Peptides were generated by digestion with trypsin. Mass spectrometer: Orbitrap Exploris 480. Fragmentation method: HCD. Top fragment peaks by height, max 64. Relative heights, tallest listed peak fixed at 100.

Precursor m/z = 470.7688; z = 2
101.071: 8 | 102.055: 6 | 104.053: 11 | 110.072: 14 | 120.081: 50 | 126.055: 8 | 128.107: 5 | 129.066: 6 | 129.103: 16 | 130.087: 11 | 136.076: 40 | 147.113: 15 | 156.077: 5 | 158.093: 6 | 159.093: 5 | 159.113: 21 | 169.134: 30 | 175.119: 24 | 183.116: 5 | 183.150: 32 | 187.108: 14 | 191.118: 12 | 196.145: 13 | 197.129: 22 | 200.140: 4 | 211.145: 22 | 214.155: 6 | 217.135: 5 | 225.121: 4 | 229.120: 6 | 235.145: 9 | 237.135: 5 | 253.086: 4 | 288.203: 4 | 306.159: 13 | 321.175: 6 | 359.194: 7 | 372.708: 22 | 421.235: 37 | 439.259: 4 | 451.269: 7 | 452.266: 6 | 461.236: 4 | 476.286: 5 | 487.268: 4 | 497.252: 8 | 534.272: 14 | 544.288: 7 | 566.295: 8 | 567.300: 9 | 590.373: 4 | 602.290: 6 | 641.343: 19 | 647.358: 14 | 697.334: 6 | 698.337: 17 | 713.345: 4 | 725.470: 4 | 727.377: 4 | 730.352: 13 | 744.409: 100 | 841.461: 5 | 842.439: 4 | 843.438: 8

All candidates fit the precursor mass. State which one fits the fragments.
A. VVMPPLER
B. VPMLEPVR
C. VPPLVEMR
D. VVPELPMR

C, namely VPPLVEMR. Per candidate, the matched b and y ions number 3 for A, 6 for B, 9 for C and 4 for D.

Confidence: secure, 99%
Peak annotations: 175.12 (y1+), 306.16 (y2+), 534.27 (y4+), 647.36 (y5+), 744.41 (y6+), 372.71 (y6++), 841.46 (y7+), 421.24 (y7++), 197.13 (b2+), 158.09 (y1-NH3+), 727.38 (y6-NH3+), 169.13 (a2+), 439.26 (internal PLVE), 102.06 (imm E), 104.05 (imm M)